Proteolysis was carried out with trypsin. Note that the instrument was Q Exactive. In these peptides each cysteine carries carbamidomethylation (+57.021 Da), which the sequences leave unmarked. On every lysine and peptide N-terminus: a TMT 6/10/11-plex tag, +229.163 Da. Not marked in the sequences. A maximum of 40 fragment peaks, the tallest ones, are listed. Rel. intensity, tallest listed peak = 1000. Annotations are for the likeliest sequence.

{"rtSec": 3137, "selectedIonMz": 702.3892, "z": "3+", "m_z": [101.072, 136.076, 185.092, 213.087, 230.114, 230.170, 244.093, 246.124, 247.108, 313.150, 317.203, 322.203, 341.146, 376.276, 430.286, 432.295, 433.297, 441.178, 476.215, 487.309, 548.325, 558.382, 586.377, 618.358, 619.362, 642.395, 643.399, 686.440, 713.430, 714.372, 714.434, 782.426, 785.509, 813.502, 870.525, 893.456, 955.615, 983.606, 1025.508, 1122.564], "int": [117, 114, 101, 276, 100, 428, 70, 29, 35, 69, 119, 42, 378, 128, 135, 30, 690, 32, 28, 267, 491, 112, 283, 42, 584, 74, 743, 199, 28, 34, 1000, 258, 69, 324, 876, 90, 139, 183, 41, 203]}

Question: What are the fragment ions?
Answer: 376.276 is y1 +K, 433.297 is y2 +G, 548.325 is y3 +D, 619.362 is y4 +A, 782.426 is y5 +Y, 1025.508 is y7 +DQ, 1122.564 is y8 +P, 317.203 is b1 +S, 430.286 is b2 +L, 487.309 is b3 +G, 586.377 is b4 +V, 643.399 is b5 +G, 714.434 is b6 +A, 813.502 is b7 +V, 870.525 is b8 +G, 983.606 is b9 +L, 893.456 is y6-NH3, 558.382 is a4, 686.440 is a6, 785.509 is a7, 955.615 is a9, 185.092 is internal PD-CO, 213.087 is internal PD, 244.093 is internal DQ, 341.146 is internal PDQ, 101.072 is Q immonium, 136.076 is Y immonium, 230.170 is tag ion

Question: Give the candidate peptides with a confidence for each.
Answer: SLGVGAVGLPDQYADGK
Est. probability: 0.99

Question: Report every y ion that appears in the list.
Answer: y1, y2, y3, y4, y5, y7 and y8.

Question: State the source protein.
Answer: Glycine N-methyltransferase (gnmt, Q6P607), residues 10 to 26.